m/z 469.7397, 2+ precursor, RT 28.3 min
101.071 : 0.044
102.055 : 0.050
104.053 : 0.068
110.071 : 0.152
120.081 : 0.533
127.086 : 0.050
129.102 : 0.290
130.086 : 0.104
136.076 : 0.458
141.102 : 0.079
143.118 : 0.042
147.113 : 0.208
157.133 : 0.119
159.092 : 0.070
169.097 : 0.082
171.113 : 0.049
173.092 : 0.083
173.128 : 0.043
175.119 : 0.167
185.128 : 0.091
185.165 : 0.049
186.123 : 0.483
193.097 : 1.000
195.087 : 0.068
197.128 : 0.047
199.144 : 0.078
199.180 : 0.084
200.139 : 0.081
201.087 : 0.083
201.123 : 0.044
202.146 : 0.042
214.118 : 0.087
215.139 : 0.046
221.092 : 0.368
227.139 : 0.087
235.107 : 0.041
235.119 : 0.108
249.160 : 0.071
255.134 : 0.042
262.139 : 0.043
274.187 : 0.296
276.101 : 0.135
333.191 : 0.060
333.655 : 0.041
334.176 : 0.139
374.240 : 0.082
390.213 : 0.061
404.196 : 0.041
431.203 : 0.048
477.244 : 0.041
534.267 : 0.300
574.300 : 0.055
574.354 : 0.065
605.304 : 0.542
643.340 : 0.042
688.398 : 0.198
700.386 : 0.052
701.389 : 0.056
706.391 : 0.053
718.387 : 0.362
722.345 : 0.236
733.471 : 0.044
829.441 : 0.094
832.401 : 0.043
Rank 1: GYLAGSGWK [0.99]
Mods: none; Monoisotopic mass: 937.4658 Da; Error: -1.0 ppm; Explained intensity: 48%; Bond coverage: 7 of 8; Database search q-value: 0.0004; Measured neutral mass: 937.465 Da; Residues whose order the peaks leave open: G1-Y2
Matched peaks: 129.10 y1-H2O | 130.09 y1-NH3 | 136.08 imm. Y | 147.11 y1 | 157.13 internal-LA-CO | 159.09 imm. W | 185.13 internal-LA | 193.10 a2 | 221.09 b2 | 333.19 y2 | 334.18 b3 | 390.21 y3 | 477.24 y4 | 534.27 y5 | 605.30 y6 | 718.39 y7

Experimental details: The digesting enzyme was trypsin. Measured on Orbitrap Fusion (HCD).